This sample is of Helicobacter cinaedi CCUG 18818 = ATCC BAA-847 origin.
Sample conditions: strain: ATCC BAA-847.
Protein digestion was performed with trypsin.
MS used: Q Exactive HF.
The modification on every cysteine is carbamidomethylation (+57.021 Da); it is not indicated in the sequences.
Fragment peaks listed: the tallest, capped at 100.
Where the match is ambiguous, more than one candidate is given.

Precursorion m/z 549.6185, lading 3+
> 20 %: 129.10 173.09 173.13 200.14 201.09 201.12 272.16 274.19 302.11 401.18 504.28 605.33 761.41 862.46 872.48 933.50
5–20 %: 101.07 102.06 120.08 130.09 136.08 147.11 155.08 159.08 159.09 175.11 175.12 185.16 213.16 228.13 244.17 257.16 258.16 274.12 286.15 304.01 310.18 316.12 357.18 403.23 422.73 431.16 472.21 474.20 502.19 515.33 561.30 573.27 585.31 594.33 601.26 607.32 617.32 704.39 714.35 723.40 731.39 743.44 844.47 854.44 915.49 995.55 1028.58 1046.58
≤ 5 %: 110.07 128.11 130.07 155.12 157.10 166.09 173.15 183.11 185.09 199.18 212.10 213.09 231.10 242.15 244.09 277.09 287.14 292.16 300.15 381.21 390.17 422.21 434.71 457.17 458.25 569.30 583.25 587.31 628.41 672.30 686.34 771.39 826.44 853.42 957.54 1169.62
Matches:
#1 AEDWVIATGVTTEVR 99%
Formula: C72H115N19O25
Theoretical neutral mass: 1645.8312 Da
Precursor mass error: +1.5 ppm
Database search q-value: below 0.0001
From protein: GDP-mannose 4,6-dehydratase (gmd, A0AAI8MMV8)
Residues: 245-259
Species: Helicobacter cinaedi
Neutral mass: 1645.834 Da
Annotation:
imm. E	102.06
int GV-CO	129.10
int GV	157.10
int TG	159.08
imm. W	159.09
a2	173.09
int VT-CO	173.13
y1	175.12
int VT-H2O	183.11
int VI-CO	185.16
b2	201.09
int VT	201.12
int TE-H2O	213.09
int VI	213.16
int TE	231.10
y2-NH3	257.16
int WV-CO	258.16
int DW-CO	274.12
y2	274.19
int WV	286.15
int DW	302.11
b3	316.12
y7²⁺	381.21
int DWV	401.18
y3	403.23
y8-H2O²⁺	422.73
int EDW	431.16
y9-H2O²⁺	458.25
a4	474.20
b4	502.19
y4	504.28
a5	573.27
b5-H2O	583.25
y5-H2O	587.31
b5	601.26
y5	605.33
y6	704.39
b6	714.35
y7	761.41
y8	862.46
y9-H2O	915.49
y9	933.50
y10-H2O	1028.58
y10	1046.58